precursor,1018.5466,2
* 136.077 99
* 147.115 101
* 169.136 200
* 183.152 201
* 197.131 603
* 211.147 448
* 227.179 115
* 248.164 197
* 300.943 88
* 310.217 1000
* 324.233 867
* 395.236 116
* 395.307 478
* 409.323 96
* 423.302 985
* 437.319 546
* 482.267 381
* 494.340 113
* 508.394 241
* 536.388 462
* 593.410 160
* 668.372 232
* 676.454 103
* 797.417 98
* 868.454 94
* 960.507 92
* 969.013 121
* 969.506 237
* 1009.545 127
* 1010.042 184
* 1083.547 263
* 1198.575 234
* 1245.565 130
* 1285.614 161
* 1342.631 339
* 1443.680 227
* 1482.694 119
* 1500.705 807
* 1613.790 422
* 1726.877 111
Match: VPIILGTGSN[Deamidated]NTAESVSFTK, probability 0.95
Formula: C89H146N22O32 | Error: +15.4 ppm | Explained intensity: 96% | Cleavages seen: 18 of 19 | Protein match: 4-hydroxy-tetrahydrodipicolinate synthase (dapA, A0A2X0RXX7) | Organism: Brochothrix thermosphacta | Neutral mass: 2035.079 Da | Residues the ladder does not order: S15-V16
Fragment annotation:
y_1	147.115
a_2	169.136
int. PI-CO	183.152
b_2	197.131
int. PI	211.147
int. II	227.179
y_2	248.164
b_3	310.217
int. PII	324.233
y_3	395.236
a_4	395.307
b_4	423.302
int. PIIL	437.319
y_4	482.267
int. PIILG	494.340
a_5	508.394
b_5	536.388
b_6	593.410
y_6	668.372
b_7-H2O	676.454
y_7	797.417
y_8	868.454
y_19++	969.013
y_9	969.506
precursor-H2O++	1009.545
precursor-H2O++ isotope	1010.042
y_10	1083.547
y_11	1198.575
y_12	1285.614
y_13	1342.631
y_14	1443.680
y_15-H2O	1482.694
y_15	1500.705
y_16	1613.790
y_17	1726.877

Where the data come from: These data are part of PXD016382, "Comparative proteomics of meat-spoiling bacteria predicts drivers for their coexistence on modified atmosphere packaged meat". The sample: material: bacterial cells; medium: meat simulation medium; time: exponential growth phase. Digestion protease: trypsin. Instrument and fragmentation method: Q Exactive HF-X, HCD.